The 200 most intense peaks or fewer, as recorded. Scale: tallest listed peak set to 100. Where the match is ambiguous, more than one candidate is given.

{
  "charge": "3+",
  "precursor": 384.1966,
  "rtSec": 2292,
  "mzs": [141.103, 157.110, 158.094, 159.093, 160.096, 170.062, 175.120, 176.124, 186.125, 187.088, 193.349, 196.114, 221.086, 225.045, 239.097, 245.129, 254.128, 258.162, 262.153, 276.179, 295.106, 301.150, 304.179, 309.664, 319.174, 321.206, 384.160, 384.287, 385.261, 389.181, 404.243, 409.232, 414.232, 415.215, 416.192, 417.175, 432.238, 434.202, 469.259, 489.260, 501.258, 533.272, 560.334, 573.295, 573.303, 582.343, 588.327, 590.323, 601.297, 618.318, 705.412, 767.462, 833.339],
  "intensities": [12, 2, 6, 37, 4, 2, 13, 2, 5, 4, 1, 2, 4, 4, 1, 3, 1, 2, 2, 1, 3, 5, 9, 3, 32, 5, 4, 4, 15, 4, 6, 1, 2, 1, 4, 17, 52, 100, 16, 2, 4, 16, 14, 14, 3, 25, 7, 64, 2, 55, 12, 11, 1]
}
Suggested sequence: RFQWVDGSR
Confidence in the match: very high
Also possible: none in contention
Mods: none
Chemical formula: C51H75N17O14
Calculated mass: 1149.5679 Da
Explained intensity: 70%
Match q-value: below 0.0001
Protein match: Bone marrow proteoglycan (PRG2, P13727)
Location: 171-179
Protein's organism: Homo sapiens
Order not shown by the fragments: R1-F2
Assigned peaks: y4 (434.202) | a4 (590.323) | b4 (618.318) | b3 (432.238) | immonium W (159.093) | y3 (319.174) | y4-NH3 (417.175) | y5 (533.272) | y1 (175.120) | b2 (304.179) | a3 (404.243) | y1-NH3 (158.094) | b4-NH3^2 (301.150) | immonium W isotope (160.096) | y4-H2O (416.192) | b4^2 (309.664) | y2-NH3 (245.129) | b4-NH3 (601.297) | y2 (262.153) | b3-H2O (414.232) | y1-H2O (157.110) | y1 isotope (176.124) | b3-NH3 (415.215)

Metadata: Sample source (organism): Homo sapiens. Sample details: material: laser-microdissected glomeruli (FFPE kidney biopsy); clinical group: C3 glomerulonephritis. For digestion, trypsin was used.